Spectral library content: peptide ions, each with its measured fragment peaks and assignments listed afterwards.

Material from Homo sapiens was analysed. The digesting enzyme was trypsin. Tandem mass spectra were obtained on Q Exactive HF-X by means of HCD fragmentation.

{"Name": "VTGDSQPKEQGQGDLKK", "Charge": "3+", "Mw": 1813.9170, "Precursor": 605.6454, "peak_list": [[128.11, 42], [129.10, 50, "y1-H2O"], [130.09, 6, "y1-NH3"], [138.09, 8], [147.11, 13, "y1"], [155.12, 10], [159.08, 6, "internal TG"], [173.06, 5, "internal GD"], [173.13, 80, "a2"], [173.15, 5], [175.12, 12], [183.11, 8, "b2-H2O"], [201.12, 49, "b2"], [216.10, 14, "internal SQ"], [220.35, 5], [220.37, 6], [226.16, 15, "internal PK"], [240.13, 7, "b3-H2O"], [242.19, 6, "internal LK"], [259.10, 5], [260.09, 4, "internal GDS"], [274.10, 8, "internal TGD"], [275.21, 14, "y2"], [352.26, 4], [370.14, 5], [373.17, 4, "b4"], [378.16, 4], [388.29, 19, "y3"], [424.20, 4], [453.72, 6], [466.20, 4], [471.18, 4], [489.19, 5], [506.26, 11], [506.77, 4], [560.35, 5, "y5"], [565.81, 4, "y10²⁺"], [572.62, 4, "y16³⁺"], [572.96, 5, "y16³⁺+i"], [573.28, 4], [596.82, 6], [614.34, 43, "y11²⁺"], [669.36, 5, "y12-H2O²⁺"], [669.86, 8, "y12-NH3²⁺"], [690.38, 4], [721.88, 31, "y13²⁺"], [742.34, 4], [745.42, 8, "y7"], [779.39, 9, "y14²⁺"], [794.40, 5], [798.90, 11, "y15-H2O²⁺"], [799.89, 6], [807.91, 100, "y15²⁺"], [840.38, 5], [849.42, 7, "y16-H2O²⁺"], [849.92, 12, "y16-NH3²⁺"], [858.43, 85, "y16²⁺"], [863.92, 4], [953.47, 6], [1002.52, 7, "y9"], [1081.55, 4], [1227.68, 27, "y11"], [1814.79, 18], [1815.33, 5]]}
Probability: 99%

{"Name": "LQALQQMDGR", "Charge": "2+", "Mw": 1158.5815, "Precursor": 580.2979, "peak_list": [[84.04, 5, "Q-NH3 immonium"], [84.08, 6], [86.10, 100, "L/I immonium"], [101.07, 8, "Q immonium"], [110.07, 6], [112.09, 2, "R-NH3 immonium"], [120.08, 4], [129.07, 3], [129.10, 12], [130.09, 3], [131.12, 45], [136.08, 2], [147.11, 5], [155.08, 2], [157.13, 5, "internal AL-CO"], [158.09, 2, "y1-NH3"], [159.08, 2], [159.09, 2], [172.11, 2, "internal QA-CO"], [173.09, 2], [173.13, 2], [175.12, 7, "y1"], [185.13, 3, "internal AL"], [189.09, 2], [197.13, 3], [200.10, 4, "internal QA"], [208.10, 5], [214.15, 4, "a2"], [215.14, 2], [222.10, 2], [225.12, 19, "b2-NH3"], [232.14, 29, "y2"], [242.15, 65, "b2"], [244.16, 3], [296.16, 4, "b3-NH3"], [308.16, 3], [313.19, 37, "b3"], [326.17, 5], [347.17, 7, "y3"], [351.20, 2], [358.66, 2, "y6-H2O²⁺"], [379.20, 5], [397.21, 5], [398.28, 3, "a4"], [424.22, 2], [426.27, 2, "b4"], [441.24, 2, "internal QALQ"], [478.21, 9, "y4"], [514.75, 10, "y9-H2O²⁺"], [515.26, 5], [516.29, 6], [562.78, 5], [586.32, 2], [589.23, 3], [606.27, 16, "y5"], [650.32, 4], [716.32, 3, "y6-H2O"], [717.30, 8, "y6-NH3"], [734.32, 24, "y6"], [847.41, 25, "y7"], [901.41, 3], [918.44, 74, "y8"], [1029.47, 6, "y9-NH3"], [1046.51, 3, "y9"]]}
Probability: 99%

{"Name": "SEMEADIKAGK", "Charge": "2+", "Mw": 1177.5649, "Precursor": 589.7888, "peak_list": [[84.05, 5, "E-H2O immonium"], [84.08, 16, "K-NH3 immonium"], [86.10, 48, "L/I immonium"], [100.08, 6], [104.05, 26, "M immonium"], [129.10, 74, "y1-H2O"], [145.10, 16], [147.11, 11, "y1"], [154.05, 8], [155.08, 7], [157.13, 6], [171.08, 13], [173.09, 21], [173.13, 11], [175.12, 12], [185.13, 6], [185.16, 100], [189.09, 46, "a2"], [201.12, 12], [204.13, 7, "y2"], [212.14, 6], [213.16, 59], [217.08, 68, "b2"], [230.15, 46], [233.10, 8], [254.15, 12], [256.13, 11], [261.09, 14], [275.17, 10, "y3"], [284.20, 7], [355.20, 6], [361.22, 8], [367.23, 6], [373.21, 12], [403.27, 9, "y4"], [481.75, 14, "y9²⁺"], [495.25, 9], [496.27, 6], [504.25, 9], [516.35, 9, "y5"], [519.95, 12], [520.28, 9], [529.27, 40], [536.77, 6], [557.97, 7], [593.32, 16], [631.38, 8, "y6"], [632.35, 10], [643.84, 21], [693.38, 12], [702.41, 20, "y7"], [743.90, 18], [762.40, 7], [770.41, 6], [770.90, 7], [779.42, 41], [819.43, 16], [831.45, 19, "y8"], [835.96, 9], [861.42, 10], [906.46, 20], [962.50, 18, "y9"], [1007.51, 11], [1057.54, 67]]}
Probability: 99%

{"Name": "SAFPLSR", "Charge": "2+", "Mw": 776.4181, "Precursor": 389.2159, "peak_list": [[56.05, 2], [59.54, 2], [59.54, 2], [60.05, 3, "a1"], [70.07, 15, "P immonium"], [72.08, 10], [74.06, 5], [84.04, 4], [84.08, 5], [86.10, 69, "L/I immonium"], [87.06, 2], [88.04, 2], [101.07, 2], [102.05, 2], [104.05, 3], [110.07, 6], [112.09, 2, "R-NH3 immonium"], [115.10, 2], [120.08, 100, "F immonium"], [129.05, 2], [129.10, 9], [130.09, 2], [131.08, 20, "a2"], [136.08, 14], [143.12, 2], [147.07, 2], [147.11, 6], [156.08, 2], [159.08, 16, "b2"], [159.09, 2], [167.06, 3], [173.13, 2], [175.12, 16, "y1"], [183.15, 2], [199.18, 15], [215.14, 2], [217.13, 2], [219.15, 4], [220.76, 3], [223.06, 7], [227.17, 2], [230.11, 2], [233.16, 7], [236.65, 30, "y4²⁺"], [245.13, 2, "y2-NH3"], [261.12, 3], [262.15, 2, "y2"], [271.17, 2], [283.14, 2], [285.67, 2], [286.07, 2], [299.06, 4], [310.18, 7, "y5²⁺"], [355.07, 2], [375.23, 6, "y3"], [455.26, 2, "y4-NH3"], [472.29, 41, "y4"], [517.31, 6], [531.31, 2], [552.22, 2], [552.31, 16], [619.36, 9, "y5"], [664.38, 3], [665.39, 4]]}
Probability: 98%